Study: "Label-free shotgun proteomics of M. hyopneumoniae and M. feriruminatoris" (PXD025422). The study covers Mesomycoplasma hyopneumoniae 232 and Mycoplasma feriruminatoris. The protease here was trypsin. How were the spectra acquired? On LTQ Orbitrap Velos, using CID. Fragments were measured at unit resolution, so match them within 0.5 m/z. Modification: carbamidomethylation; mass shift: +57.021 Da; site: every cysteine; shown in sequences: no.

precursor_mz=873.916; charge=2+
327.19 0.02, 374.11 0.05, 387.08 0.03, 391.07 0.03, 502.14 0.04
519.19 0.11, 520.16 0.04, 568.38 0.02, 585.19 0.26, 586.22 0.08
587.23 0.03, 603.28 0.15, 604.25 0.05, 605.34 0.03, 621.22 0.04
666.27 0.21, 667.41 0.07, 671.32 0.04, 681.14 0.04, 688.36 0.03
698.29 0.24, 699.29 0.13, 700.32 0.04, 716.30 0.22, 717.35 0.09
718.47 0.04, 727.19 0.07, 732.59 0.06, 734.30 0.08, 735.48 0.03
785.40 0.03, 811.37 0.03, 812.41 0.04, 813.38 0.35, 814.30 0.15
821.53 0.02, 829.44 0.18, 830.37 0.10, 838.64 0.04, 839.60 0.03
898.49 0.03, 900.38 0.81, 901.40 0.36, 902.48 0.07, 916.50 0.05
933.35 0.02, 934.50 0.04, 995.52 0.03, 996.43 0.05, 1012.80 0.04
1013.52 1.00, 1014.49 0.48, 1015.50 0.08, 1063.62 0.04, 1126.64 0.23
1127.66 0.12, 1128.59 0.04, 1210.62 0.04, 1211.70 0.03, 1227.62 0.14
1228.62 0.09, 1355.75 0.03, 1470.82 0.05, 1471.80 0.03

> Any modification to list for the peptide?
No modifications to list.

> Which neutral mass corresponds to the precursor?
The calculation (m/z − 1.00728) × 2 returns 1745.817 Da.

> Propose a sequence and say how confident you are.
EFDQTILSFFNEEK [0.99]

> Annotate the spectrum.
519.19,y4
666.27,y5
813.38,y6
900.38,y7
1013.52,y8
1126.64,y9
1227.62,y10
1355.75,y11
1470.82,y12
520.16,b4
621.22,b5
734.30,b6
934.50,b8
1228.62,b10
387.08,y3-H2O
995.52,y8-H2O
996.43,y8-NH3
374.11,b3-H2O
603.28,b5-H2O
716.30,b6-H2O
829.44,b7-H2O
916.50,b8-H2O
1063.62,b9-H2O
667.41,y5 13C
735.48,b6 13C
814.30,y6 13C
901.40,y7 13C
1014.49,y8 13C
1127.66,y9 13C